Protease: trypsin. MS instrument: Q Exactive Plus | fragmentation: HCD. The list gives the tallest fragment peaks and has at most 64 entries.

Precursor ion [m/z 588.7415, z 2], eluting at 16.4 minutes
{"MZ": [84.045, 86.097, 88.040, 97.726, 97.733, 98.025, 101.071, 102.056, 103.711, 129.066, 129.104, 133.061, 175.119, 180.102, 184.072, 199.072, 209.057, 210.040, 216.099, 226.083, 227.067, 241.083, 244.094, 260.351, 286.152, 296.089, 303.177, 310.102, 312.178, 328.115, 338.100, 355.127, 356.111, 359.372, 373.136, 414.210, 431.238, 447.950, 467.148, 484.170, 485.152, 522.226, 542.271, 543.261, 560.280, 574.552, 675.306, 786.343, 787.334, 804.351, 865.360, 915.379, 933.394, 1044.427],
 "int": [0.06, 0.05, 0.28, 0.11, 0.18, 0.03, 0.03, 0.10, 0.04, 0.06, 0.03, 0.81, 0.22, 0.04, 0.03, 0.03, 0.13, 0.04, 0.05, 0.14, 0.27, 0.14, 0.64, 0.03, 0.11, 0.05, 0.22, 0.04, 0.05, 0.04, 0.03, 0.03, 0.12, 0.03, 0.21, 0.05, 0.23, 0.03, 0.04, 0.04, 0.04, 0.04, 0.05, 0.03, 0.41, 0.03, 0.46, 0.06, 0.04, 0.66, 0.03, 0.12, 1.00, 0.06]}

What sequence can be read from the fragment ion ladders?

The 2+ precursor at m/z 588.7415 corresponds to a neutral mass of 1175.468 Da.

y series | from C-terminus | start H2O + H+ (19.018):
y1 175.119: +156.101 = R
y2 303.177: +128.058 = Q
y3 431.238: +128.061 = Q
y4 560.280: +129.042 = E
y5 675.306: +115.026 = D
y6 804.351: +129.045 = E
y7 933.394: +129.043 = E
Step from the last y ion to MH+: 243.08 = a gap that fits D + Q, or E + N, or G + W (order open)

b series (read from the N-terminus; start 1.007, a proton):
b2 244.094: +243.087 = a gap that fits D + Q, or E + N, or G + W (order open)
b3 373.136: +129.042 = E

Result: <gap 243.087>EEDEQQR, incomplete where a mass is shown.

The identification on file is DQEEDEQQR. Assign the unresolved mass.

- DQ: calculated 243.086, observed 243.087
The peptide's calculated mass is 1175.469 Da.

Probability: 99%
Marked peaks: immonium E-18 84.045 | a1 88.040 | immonium Q 101.071 | immonium E 102.056 | y1 175.119 | a2 216.099 | b2-18 226.083 | b2-17 227.067 | b2 244.094 | y2-17 286.152 | y2 303.177 | b3-18 355.127 | b3-17 356.111 | b3 373.136 | y3-17 414.210 | y3 431.238 | b4-18 484.170 | b4-17 485.152 | y8-18^2 522.226 | y4-18 542.271 | y4 560.280 | y5 675.306 | y6-18 786.343 | y6 804.351 | y7-18 915.379 | y7 933.394 | y8-17 1044.427